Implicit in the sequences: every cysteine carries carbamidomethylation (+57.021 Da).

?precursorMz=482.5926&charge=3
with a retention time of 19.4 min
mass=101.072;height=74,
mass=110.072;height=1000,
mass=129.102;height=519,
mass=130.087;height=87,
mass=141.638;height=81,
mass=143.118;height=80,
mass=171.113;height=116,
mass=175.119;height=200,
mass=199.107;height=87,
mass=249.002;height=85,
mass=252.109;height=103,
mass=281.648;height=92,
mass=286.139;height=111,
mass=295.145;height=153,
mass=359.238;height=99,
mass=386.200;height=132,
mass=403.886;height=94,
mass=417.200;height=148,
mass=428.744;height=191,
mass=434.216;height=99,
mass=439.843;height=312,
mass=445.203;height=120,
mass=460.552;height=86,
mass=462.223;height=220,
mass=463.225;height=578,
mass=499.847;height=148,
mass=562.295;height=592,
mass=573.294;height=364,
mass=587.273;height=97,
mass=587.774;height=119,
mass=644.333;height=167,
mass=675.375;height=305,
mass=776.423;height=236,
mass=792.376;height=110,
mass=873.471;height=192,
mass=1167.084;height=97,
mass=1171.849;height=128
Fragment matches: 175.119 y1 +R | 463.225 y4 +SNS | 562.295 y5 +V | 281.648 y5^2 | 675.375 y6 +I | 776.423 y7 +T | 873.471 y8 +P | 445.203 b3 +RQC | 573.294 b4 +K | 386.200 b6^2 +PT | 417.200 a3 | 101.072 immonium Q
Suggested sequence: RQCKPTIVSNSR 99%
Molecular formula: C58H104N22O19S
Bond coverage: 7 of 11
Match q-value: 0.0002
Protein: RNA polymerase-associated protein RTF1 homolog (RTF1, Q92541)
Residues: 597-608
Species: Homo sapiens
Residues whose order the peaks leave open: R1-C3, S9-S11

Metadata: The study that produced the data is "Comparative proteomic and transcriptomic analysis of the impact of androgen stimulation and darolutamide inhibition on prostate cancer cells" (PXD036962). Species sampled: Homo sapiens. Conditions of this sample: strain: VCaP; material: prostate cancer cell line. Enzyme: trypsin. Instrument and fragmentation method: Q Exactive Plus, HCD.